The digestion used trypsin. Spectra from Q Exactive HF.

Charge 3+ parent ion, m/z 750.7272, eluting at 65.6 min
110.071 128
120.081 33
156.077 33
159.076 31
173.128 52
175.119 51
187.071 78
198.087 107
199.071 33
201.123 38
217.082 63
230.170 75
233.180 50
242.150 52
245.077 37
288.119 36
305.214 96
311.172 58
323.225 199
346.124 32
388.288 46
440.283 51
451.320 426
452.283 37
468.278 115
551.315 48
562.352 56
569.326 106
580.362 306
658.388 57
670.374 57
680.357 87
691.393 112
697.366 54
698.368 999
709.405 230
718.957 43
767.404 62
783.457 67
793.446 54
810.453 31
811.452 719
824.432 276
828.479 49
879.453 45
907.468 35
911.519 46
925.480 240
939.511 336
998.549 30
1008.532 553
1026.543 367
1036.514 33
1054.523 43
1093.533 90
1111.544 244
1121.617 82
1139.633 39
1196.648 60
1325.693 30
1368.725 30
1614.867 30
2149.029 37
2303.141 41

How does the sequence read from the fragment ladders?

Precursor: m/z 750.7272; charge: 3+; neutral mass: 2249.160 Da.

y fragments, read from the C-terminus, starting with one water and one proton (19.018):
y1 451.320: +432.302 = K(+304.21)
y2 580.362: +129.042 = E
y3 709.405: +129.043 = E
y4 824.432: +115.027 = D
y5 925.480: +101.048 = T
y6 1054.523: +129.043 = E
y7 1111.544: +57.021 = G
Beyond the last y ion, up to the whole peptide (MH+): 1138.62 = residues not identified by this step

Take a proton (1.007) as the start and read the b series from the N-terminus:
b1 468.278: +467.271 = Y with the terminal +304.21
b2 569.326: +101.048 = T
b3 698.368: +129.042 = E
b4 811.452: +113.084 = L/I
b5 939.511: +128.059 = Q
b6 1026.543: +87.032 = S
b7 1139.633: +113.090 = L/I
b8 1196.648: +57.015 = G
b9 1325.693: +129.045 = E

Answer: the peptide is (+304.21)-YTELQSLGETDEEK(+304.21), with calculated mass 2249.156 Da. The masses do not tell L from I, so that choice is not read from the ladders.

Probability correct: 99%
Identified fragments:
  698.37 b3
  811.45 b4
  1008.53 b6-H2O
  451.32 y1
  1026.54 b6
  939.51 b5
  580.36 y2
  824.43 y4
  1111.54 y7
  925.48 y5
  709.41 y3
  468.28 b1
  691.39 y3-H2O
  569.33 b2
  305.21 whole tag
  1093.53 y7-H2O
  680.36 b3-H2O
  1121.62 b7-H2O
  187.07 internal-GE
  783.46 a4
  217.08 internal-TD
  1196.65 b8
  670.37 a3
  562.35 y2-H2O
  793.45 b4-H2O
  242.15 internal-LQ
  173.13 internal-SL-CO
  440.28 a1
  551.32 b2-H2O
  911.52 a5
  1054.52 y6
  1139.63 b7
  201.12 internal-SL
  245.08 internal-DE
  288.12 internal-GET
  907.47 y5-H2O
  199.07 internal-TD-H2O
  1036.51 y6-H2O
  346.12 internal-ETD
  159.08 internal-GE-CO
  1325.69 b9
  998.55 a6